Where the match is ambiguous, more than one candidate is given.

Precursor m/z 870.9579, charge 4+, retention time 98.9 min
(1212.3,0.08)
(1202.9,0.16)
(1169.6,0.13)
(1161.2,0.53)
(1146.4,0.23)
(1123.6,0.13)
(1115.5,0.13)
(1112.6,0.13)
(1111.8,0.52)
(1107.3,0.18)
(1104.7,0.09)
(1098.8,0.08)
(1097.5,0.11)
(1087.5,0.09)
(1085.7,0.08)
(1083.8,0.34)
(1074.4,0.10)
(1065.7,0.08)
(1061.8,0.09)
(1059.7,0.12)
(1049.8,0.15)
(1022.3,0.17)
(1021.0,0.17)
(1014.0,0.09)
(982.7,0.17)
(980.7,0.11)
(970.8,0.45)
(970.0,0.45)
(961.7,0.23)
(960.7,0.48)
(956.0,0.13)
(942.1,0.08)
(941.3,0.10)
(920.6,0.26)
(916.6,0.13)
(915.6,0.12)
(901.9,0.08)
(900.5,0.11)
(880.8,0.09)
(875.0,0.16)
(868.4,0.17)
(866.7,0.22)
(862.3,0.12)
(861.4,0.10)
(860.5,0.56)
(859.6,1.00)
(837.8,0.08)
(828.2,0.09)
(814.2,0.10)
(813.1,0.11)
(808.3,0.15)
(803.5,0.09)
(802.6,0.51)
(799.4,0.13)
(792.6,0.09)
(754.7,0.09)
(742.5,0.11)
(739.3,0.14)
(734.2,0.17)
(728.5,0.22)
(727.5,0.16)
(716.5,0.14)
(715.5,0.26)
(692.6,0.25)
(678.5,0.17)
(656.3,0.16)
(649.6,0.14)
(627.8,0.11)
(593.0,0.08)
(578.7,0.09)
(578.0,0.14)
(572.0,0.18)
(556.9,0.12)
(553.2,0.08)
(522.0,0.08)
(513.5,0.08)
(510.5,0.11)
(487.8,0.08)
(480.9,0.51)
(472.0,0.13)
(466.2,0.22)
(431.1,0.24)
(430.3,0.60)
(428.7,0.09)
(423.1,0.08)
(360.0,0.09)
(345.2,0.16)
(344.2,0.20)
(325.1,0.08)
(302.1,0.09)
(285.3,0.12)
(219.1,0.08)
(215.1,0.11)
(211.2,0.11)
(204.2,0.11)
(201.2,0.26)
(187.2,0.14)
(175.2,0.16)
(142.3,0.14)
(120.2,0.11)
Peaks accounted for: 204.2: y2, 859.6: y8, 430.3: y8++, 960.7: y9, 480.9: y9++, 1059.7: y10, 215.1: b2, 982.7: b9, 728.5: b14++, 920.6: b17++, 970.0: b18++, 1111.8: b21++, 1161.2: b22++, 344.2: b3-H2O, 187.2: a2 or y2-NH3, 1123.6: b11-NH3 or y32+++, 120.2: immonium F, 860.5: y8 M+1, 961.7: y9 M+1
ID: LTFVN(+0.98)GHLVASLSDLDRVPEGVTVTPLNEAMGK
Match probability: 0.90
Competing matches: nothing close
Modifications: deamidation on N5 | Chemical formula: C153H250N40O50S | Mass error: +1.6 ppm | Explained intensity: 37% | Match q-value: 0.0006 | Neutral mass: 3479.802 Da | Order not shown by the fragments: L1-T2, F3-V9, A10-D14, L15-R17, P19-G21, P26-M31, G32-K33

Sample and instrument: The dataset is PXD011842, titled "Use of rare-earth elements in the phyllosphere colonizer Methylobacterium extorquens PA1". Organism: Methylorubrum extorquens PA1. The peptides result from digestion with trypsin. Fragmentation by HCD; spectra measured on Orbitrap Fusion. Low-resolution MS/MS; allow 0.5 m/z on fragment masses.